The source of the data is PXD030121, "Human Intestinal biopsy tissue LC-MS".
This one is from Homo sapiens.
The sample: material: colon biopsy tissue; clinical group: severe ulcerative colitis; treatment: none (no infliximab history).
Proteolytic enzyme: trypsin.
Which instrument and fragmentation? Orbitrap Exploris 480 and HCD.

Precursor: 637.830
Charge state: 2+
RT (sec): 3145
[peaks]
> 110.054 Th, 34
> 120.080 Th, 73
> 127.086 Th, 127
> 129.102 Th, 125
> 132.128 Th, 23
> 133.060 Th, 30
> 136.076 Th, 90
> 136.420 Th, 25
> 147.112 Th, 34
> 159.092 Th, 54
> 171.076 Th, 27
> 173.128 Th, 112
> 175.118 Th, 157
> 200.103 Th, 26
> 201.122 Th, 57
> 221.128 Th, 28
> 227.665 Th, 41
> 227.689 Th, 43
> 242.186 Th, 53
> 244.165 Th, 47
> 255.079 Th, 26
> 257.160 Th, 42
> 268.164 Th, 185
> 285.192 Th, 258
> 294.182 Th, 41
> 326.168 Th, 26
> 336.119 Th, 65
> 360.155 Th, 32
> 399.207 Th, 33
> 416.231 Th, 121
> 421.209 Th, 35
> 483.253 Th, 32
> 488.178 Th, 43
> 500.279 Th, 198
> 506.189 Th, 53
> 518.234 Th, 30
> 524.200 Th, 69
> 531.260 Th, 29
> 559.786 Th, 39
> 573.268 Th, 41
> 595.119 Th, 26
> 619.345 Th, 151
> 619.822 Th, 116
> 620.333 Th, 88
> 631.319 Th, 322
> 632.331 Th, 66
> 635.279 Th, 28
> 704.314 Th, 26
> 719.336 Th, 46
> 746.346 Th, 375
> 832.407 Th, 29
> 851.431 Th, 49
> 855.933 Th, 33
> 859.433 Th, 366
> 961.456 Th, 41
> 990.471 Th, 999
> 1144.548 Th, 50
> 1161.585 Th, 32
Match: IK(+43.01)MIDMPVER - probable, 85%; else (+43.01)-IKMIDMPVER - outside chance, 5%
Intensity explained: 60%
Species: Homo sapiens
Measured neutral mass: 1273.645 Da
Order not shown by the fragments: P7-E9
Assignments (top candidate): 175.118 -> y1, 268.164 -> b2-NH3, 285.192 -> b2, 326.168 -> internal PVE, 360.155 -> internal MID, 399.207 -> b3-NH3, 416.231 -> b3, 421.209 -> y7-H2O²⁺, 483.253 -> y4-NH3, 500.279 -> y4, 531.260 -> internal K(+43.01)MID, 631.319 -> y5, 746.346 -> y6, 859.433 -> y7, 990.471 -> y8, 1144.548 -> y9-NH3, 1161.585 -> y9